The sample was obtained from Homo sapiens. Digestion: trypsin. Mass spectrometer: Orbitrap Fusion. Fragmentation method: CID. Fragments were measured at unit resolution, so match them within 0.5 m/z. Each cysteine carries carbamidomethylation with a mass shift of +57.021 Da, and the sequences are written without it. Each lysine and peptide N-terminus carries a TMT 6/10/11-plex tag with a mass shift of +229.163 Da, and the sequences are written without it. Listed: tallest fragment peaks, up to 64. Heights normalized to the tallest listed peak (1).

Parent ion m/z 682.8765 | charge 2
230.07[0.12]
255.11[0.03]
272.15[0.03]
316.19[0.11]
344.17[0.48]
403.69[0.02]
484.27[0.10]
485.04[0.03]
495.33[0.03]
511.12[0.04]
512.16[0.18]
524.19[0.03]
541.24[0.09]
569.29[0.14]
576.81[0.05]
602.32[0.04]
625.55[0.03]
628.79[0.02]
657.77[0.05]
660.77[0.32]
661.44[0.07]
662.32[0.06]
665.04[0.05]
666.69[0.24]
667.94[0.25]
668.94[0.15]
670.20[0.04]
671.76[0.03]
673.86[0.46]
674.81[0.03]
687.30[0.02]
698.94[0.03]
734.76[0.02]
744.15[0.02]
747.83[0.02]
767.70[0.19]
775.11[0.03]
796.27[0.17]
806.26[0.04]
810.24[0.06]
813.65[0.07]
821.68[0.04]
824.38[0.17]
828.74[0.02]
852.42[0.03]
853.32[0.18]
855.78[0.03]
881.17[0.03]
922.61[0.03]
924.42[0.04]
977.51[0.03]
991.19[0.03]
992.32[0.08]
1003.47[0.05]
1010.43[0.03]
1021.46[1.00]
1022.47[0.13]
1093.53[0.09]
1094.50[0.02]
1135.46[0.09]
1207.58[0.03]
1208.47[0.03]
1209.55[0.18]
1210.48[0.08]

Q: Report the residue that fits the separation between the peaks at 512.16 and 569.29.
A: Difference 57.13, in line with glycine (G) (residue mass 57.02).

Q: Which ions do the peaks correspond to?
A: y2 = 272.15, y5 = 541.24, y8 = 796.27, y9 = 853.32, y10 = 924.42, y11 = 1021.46, b1 = 344.17, b3 = 512.16, b4 = 569.29, b7 = 824.38, b10 = 1093.53, y2-NH3 = 255.11, y5-NH3 = 524.19, y11-H2O = 1003.47, b3-NH3 = 495.33, a1 = 316.19, a3 = 484.27, precursor-H2O++ = 673.86, y11 M+1 = 1022.47, b10 M+1 = 1094.50

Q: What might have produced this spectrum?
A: NPAGPSAPATPR
Assignment confidence: 0.99

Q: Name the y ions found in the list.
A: y2, y5, y8, y9, y10 and y11.

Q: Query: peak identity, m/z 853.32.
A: Ion: y9. m/z: 853.32. Corresponds to the last 9 residues (GPSAPATPR), charge 1+.